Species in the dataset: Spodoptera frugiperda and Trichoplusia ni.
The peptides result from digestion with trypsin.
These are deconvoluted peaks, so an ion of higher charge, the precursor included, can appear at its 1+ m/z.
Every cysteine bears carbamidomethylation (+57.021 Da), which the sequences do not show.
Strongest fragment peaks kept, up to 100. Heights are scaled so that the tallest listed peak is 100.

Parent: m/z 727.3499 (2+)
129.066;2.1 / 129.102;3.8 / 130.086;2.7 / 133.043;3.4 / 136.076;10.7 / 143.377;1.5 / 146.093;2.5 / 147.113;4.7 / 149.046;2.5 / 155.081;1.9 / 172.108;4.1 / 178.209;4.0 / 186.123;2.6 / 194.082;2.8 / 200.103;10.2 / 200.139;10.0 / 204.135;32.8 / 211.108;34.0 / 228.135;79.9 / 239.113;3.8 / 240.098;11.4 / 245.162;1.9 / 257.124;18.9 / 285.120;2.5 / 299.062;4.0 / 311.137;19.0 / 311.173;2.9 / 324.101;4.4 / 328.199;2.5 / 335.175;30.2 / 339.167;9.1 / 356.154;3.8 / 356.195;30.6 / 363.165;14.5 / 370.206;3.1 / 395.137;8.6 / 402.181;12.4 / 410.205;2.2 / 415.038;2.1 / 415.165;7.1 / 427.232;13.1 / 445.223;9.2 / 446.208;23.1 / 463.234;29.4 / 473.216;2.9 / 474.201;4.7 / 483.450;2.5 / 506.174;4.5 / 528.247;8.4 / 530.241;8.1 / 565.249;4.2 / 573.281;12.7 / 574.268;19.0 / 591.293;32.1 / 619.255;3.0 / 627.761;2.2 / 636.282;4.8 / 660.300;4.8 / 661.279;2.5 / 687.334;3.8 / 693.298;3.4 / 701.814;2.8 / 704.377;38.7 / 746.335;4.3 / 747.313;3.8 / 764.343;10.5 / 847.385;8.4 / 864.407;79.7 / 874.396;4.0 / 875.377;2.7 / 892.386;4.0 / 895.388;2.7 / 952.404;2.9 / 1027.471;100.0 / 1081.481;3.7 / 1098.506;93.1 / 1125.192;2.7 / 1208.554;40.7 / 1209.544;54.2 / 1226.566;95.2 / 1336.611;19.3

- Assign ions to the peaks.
  y1 +K	147.113
y2 +G	204.135
y3 +M	335.175
y4 +Q	463.234
y5 +Q	591.293
y6 +L	704.377
y7 +C	864.407
y8 +Y	1027.471
y9 +A	1098.506
y10 +Q	1226.566
b2 +VQ	228.135
b3 +Q	356.195
b4 +A	427.232
y1-H2O	129.102
y1-NH3	130.086
y2-H2O	186.123
y4-H2O	445.223
y4-NH3	446.208
y5-NH3	574.268
y7-NH3	847.385
y9-NH3	1081.481
y10-NH3	1209.544
b2-NH3	211.108
b3-NH3	339.167
b4-NH3	410.205
a2	200.139
a3	328.199
int(QA-CO)	172.108
int(QA)	200.103
int(QQ)	257.124
int(YC)	324.101
int(QAY)	363.165
int(AYC)	395.137
int(CLQ)	402.181
int(CLQQ)	530.241
immonium C(cam)	133.043
immonium Y	136.076

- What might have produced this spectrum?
    VQQAYCLQQMGK, secure

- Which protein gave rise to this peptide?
  Signal recognition particle subunit SRP72 (SFRICE_007938, A0A2H1V6P4, Spodoptera frugiperda), residues 226 to 237; it is shared, with other genes numbering 1.

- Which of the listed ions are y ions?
  y1, y2, y3, y4, y5, y6, y7, y8, y9 and y10.

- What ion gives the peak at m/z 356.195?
  The m/z 356.195 peak is b3, meaning the first 3 residues (VQQ), charge 1+.